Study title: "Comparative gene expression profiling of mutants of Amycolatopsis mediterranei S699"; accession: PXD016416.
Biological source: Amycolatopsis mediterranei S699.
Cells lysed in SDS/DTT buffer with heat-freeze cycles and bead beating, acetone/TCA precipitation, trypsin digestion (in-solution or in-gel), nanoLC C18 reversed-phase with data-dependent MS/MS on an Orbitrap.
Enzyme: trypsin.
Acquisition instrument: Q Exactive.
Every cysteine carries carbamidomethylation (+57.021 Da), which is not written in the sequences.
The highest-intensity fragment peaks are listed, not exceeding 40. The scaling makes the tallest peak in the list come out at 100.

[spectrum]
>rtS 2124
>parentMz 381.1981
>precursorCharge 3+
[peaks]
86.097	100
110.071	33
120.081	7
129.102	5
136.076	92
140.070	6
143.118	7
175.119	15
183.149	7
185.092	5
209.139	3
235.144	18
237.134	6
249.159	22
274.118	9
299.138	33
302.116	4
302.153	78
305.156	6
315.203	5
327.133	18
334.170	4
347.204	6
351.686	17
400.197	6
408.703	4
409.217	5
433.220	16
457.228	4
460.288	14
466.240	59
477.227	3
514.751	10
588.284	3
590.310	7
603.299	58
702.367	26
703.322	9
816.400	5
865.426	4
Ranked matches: {"LYYVHGFSR": "high, 99%"}
Molecular formula: C55H76N14O13
Monoisotopic mass: 1140.5716 Da
Cleavages seen: 7 of 8
Measured neutral mass: 1140.572 Da
Order not shown by the fragments: F7-S8
Fragment matches: 86.097 L/I immonium, 110.071 H immonium, 120.081 F immonium, 136.076 Y immonium, 175.119 y1, 209.139 VH-CO internal, 237.134 VH internal, 249.159 a2, 299.138 YY-CO internal, 302.153 y5++, 327.133 YY internal, 351.686 y6++, 400.197 YVH internal, 409.217 y3, 433.220 y7++, 466.240 y4, 514.751 y8++, 603.299 y5, 702.367 y6, 865.426 y7